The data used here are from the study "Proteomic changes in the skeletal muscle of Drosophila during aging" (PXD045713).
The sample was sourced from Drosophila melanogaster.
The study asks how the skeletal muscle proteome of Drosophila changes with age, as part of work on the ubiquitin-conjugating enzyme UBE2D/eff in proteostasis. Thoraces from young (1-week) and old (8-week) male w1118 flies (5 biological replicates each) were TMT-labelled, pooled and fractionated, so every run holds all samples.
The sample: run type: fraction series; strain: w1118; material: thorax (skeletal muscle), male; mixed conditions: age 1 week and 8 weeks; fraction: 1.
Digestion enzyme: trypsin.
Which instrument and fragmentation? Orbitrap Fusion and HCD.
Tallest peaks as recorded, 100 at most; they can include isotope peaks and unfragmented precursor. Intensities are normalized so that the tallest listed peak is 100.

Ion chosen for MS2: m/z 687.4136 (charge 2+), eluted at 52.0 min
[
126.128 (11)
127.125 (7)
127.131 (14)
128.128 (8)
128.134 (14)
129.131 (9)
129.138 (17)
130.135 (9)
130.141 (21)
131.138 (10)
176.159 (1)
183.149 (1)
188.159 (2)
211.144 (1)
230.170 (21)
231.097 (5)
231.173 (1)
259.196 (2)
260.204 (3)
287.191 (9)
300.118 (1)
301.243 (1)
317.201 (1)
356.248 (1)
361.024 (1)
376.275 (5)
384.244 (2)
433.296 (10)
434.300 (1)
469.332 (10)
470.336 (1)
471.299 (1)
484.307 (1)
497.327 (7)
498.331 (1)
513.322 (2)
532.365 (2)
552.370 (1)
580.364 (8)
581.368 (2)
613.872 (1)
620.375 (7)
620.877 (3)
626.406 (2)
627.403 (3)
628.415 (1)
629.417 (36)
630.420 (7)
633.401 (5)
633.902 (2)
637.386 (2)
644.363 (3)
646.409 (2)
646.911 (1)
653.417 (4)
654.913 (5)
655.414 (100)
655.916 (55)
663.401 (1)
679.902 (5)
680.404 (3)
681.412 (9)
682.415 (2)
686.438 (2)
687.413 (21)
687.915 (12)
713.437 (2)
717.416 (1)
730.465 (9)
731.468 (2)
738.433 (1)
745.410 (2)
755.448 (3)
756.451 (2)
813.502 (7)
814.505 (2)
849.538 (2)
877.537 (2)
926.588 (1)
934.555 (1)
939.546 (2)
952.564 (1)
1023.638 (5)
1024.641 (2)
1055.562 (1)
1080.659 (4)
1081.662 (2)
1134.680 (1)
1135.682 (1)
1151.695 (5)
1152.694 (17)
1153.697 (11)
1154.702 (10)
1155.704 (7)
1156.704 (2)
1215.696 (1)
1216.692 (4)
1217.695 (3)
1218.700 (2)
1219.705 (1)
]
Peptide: (+229.16)-GPLM(+15.99)TPVGK(+229.16)
Reliability: 0.99
Molecular formula: C56[13C]8H110N12[15N]2O16S
Calculated mass: 1372.8154 Da
Precursor error: -2.0 ppm
Intensity explained: 76%
Cleavages seen: 8 of 8
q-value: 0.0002
From protein: Probable isocitrate dehydrogenase [NAD] subunit alpha, mitochondrial (Idh3a, Q9VWH4)
Organism: Drosophila melanogaster
Residues whose order the peaks leave open: none
Matched peaks: 376.275 (y1); 433.296 (y2); 532.365 (y3); 629.417 (y4); 730.465 (y5); 287.191 (b1); 384.244 (b2); 497.327 (b3); 644.363 (b4); 745.410 (b5); 713.437 (y5-NH3); 813.502 (y6-CH4SO); 926.588 (y7-CH4SO); 1023.638 (y8-CH4SO); 580.364 (b4-CH4SO); 681.412 (b5-CH4SO); 877.537 (b7-CH4SO); 934.555 (b8-CH4SO); 259.196 (a1); 356.248 (a2); 469.332 (a3); 717.416 (a5); 655.414 (precursor-CH4SO^2); 687.413 (precursor^2); 230.170 (cleaved tag); 126.128 (reporter); 127.125 (reporter); 127.131 (reporter); 128.128 (reporter); 128.134 (reporter); 129.131 (reporter); 129.138 (reporter); 130.135 (reporter); 130.141 (reporter); 131.138 (reporter); 231.173 (cleaved tag isotope); 434.300 (y2 isotope); 470.336 (a3 isotope); 498.331 (b3 isotope); 581.368 (b4-CH4SO isotope); 630.420 (y4 isotope); 655.916 (precursor-CH4SO^2 isotope); 682.415 (b5-CH4SO isotope); 687.915 (precursor^2 isotope); 731.468 (y5 isotope); 814.505 (y6-CH4SO isotope); 1024.641 (y8-CH4SO isotope)